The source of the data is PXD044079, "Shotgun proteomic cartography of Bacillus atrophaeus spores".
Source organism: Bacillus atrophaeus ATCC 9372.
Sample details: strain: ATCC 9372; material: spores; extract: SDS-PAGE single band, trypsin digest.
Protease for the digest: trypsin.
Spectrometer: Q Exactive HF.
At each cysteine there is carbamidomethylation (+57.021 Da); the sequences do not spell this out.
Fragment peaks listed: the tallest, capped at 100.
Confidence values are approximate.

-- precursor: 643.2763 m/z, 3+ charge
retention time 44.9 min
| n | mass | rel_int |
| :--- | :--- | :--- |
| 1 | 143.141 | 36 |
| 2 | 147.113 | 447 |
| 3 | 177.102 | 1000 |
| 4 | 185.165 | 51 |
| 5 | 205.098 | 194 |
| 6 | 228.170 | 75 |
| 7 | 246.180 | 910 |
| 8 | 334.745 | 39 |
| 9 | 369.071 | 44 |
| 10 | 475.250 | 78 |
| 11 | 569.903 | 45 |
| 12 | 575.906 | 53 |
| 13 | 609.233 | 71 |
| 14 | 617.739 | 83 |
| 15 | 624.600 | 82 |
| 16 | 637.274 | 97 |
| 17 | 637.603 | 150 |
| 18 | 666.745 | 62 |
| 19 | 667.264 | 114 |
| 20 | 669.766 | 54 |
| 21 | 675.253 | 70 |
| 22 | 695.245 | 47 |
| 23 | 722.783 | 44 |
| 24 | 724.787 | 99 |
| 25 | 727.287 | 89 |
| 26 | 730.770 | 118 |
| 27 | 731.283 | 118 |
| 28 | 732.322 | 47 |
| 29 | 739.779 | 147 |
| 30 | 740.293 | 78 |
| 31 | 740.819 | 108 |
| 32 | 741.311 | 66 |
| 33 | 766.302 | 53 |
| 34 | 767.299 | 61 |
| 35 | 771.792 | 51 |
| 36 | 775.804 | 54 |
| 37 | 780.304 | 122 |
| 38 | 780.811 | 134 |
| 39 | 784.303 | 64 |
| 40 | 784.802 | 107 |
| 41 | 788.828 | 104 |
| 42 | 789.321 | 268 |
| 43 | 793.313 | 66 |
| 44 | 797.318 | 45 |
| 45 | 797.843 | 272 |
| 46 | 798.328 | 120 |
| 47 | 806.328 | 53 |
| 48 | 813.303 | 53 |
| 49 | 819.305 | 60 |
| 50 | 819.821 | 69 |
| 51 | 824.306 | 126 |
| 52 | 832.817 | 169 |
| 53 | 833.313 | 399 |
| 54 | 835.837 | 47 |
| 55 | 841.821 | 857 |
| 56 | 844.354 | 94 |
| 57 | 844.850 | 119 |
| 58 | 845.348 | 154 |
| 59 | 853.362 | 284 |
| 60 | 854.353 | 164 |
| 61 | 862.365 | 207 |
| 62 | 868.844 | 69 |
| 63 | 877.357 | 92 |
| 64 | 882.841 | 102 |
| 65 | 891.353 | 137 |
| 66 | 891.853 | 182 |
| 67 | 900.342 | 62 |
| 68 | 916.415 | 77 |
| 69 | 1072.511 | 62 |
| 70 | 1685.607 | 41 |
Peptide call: GFEDNNKGYFKDNDVK with a calcium ion in place of two protons (+37.947 Da); the site is not settled
Reliability: toss-up
Neutral mass: 1926.807 Da
Assigned peaks: 147.113: y1, 177.102: a2, 205.098: b2, 228.170: y2-H2O, 246.180: y2, 475.250: y4, 637.274: precursor-H2O+++, 637.603: precursor-NH3+++, 727.287: b12++, 784.303: b13++, 784.802: b13++ isotope, 797.843: y13++, 832.817: b14-H2O++, 833.313: b14-NH3++, 841.821: b14++, 844.354: b8-H2O, 845.348: b8-NH3, 853.362: y14-H2O++, 862.365: b8, 882.841: b15-NH3++, 891.353: b15++, 891.853: b15++ isotope